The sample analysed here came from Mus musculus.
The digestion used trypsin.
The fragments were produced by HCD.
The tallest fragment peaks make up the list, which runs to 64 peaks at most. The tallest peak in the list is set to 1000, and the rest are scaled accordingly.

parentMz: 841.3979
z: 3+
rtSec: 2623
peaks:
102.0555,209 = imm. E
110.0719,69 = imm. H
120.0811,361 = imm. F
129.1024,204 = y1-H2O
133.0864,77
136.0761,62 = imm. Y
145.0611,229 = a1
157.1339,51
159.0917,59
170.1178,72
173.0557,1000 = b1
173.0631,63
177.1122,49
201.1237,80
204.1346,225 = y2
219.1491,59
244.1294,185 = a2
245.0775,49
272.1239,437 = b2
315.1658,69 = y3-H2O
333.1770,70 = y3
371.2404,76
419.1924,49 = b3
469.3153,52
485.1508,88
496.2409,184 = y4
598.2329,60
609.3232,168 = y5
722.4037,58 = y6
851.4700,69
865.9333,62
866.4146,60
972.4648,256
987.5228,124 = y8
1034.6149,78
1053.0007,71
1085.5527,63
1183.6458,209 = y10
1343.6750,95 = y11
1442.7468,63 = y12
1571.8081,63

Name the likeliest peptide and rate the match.
(+43.01)-EVFGSGTAC(+57.02)QVC(+57.02)PVHQILYEGK (90%)

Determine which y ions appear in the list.
y2, y3, y4, y5, y6, y8, y10, y11 and y12.